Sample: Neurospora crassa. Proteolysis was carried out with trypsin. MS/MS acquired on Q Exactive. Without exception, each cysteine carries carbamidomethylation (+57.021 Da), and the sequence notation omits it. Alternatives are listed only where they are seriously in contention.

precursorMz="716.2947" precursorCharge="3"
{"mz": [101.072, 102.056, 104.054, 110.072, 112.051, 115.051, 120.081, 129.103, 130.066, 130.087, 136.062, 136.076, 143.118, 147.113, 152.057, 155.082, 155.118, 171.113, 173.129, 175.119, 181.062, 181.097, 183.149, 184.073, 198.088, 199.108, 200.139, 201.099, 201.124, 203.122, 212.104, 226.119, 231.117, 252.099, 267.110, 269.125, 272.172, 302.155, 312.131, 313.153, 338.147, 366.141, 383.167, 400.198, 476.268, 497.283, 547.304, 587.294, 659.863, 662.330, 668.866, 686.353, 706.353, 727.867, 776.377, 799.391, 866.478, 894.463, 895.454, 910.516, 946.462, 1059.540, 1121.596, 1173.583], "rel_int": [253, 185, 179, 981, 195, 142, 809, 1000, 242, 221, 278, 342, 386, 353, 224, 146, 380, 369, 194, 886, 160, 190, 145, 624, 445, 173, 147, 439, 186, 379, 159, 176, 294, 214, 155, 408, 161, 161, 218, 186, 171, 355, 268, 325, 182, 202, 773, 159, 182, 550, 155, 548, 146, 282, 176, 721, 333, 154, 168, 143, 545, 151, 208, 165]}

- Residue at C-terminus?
  That is arginine (R).

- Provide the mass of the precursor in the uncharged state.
  A neutral mass of 2145.862 Da follows from (m/z − 1.00728) × 3.

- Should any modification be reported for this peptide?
  Yes. Reportable: phosphorylation on S3 and phosphorylation on T7.

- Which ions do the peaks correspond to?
  175.119 → y1 +R
476.268 → y4 +GLM
547.304 → y5 +A
662.330 → y6 +D
799.391 → y7 +H
400.198 → y7²⁺
946.462 → y8 +F
1059.540 → y9 +L
1173.583 → y10 +N
587.294 → y10²⁺
686.353 → y12²⁺ +PT
115.051 → b2 +GG
727.867 → y13-H3PO4²⁺
184.073 → b3-H3PO4
312.131 → b4-H3PO4
383.167 → b5-H3PO4
143.118 → int(GL-CO)
171.113 → int(GL)
181.097 → int(PT-H2O)
199.108 → int(PT)
302.155 → int(GLM)
313.153 → int(PTN)
101.072 → imm(Q)
104.054 → imm(M)
110.072 → imm(H)
120.081 → imm(F)

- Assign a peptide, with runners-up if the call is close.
  GGS(+79.97)QANT(+79.97)PTNLFHDAGLMR [99%]

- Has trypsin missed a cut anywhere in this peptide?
  Missed cleavages: none.

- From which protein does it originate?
  SH3 domain-containing protein (NCU03113, Q7SFY1), residues 509 to 527.